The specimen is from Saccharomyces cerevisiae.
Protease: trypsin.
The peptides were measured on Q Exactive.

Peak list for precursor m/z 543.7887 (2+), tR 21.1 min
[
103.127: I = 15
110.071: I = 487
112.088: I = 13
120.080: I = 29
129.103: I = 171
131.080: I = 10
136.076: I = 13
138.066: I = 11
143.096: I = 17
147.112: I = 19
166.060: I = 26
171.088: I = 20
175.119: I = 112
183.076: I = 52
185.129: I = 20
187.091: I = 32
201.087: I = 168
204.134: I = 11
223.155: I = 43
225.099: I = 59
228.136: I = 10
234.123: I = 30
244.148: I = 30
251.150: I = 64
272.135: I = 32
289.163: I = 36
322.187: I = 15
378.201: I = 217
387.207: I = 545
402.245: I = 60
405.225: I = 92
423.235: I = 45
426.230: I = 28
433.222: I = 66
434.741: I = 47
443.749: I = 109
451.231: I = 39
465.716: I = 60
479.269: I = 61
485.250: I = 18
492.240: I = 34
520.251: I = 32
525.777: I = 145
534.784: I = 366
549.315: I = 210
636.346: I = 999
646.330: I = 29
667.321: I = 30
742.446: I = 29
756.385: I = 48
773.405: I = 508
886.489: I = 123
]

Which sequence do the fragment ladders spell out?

In neutral form, the 2+ precursor at m/z 543.7887 has a mass of 1085.563 Da.

The y ladder begins at 19.018 (water plus a proton) and is read from the C-terminus:
y1 175.119: +156.101 = R
y2 289.163: +114.044 = N
y3 402.245: +113.082 = L/I
y4 549.315: +147.070 = F
y5 636.346: +87.031 = S
y6 773.405: +137.059 = H
y7 886.489: +113.084 = L/I
Gap between the last y ion and the whole peptide (MH+): 200.08 = possibly A + E

b ions in order from the N-terminus, measured from a proton (1.007):
b2 201.087: +200.080 = possibly A + E
b4 451.231: +250.144 = possibly H + L/I

These singly charged ions give only part of the sequence: [200.080]LHSFLNR. Leu and Ile weigh the same, so both are written L.

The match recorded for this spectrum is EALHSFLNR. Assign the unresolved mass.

Gap 200.080 -> EA (200.080)
The peptide's calculated mass is 1085.562 Da.

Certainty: firm, 99%
Fragment matches:
  110.071 immonium H
  112.088 immonium R-NH3
  120.080 immonium F
  175.119 y1
  183.076 b2-H2O
  185.129 internal AL
  201.087 b2
  223.155 internal LH-CO
  225.099 internal HS
  228.136 internal LN
  251.150 internal LH
  272.135 y2-NH3
  289.163 y2
  322.187 internal ALH
  378.201 y6-H2O++
  387.207 y6++
  402.245 y3
  423.235 a4
  433.222 b4-H2O
  434.741 y7-H2O++
  443.749 y7++
  451.231 b4
  479.269 y8++
  485.250 internal LHSF
  520.251 b5-H2O
  534.784 prec-H2O++
  549.315 y4
  636.346 y5
  667.321 b6-H2O
  756.385 y6-NH3
  773.405 y6
  886.489 y7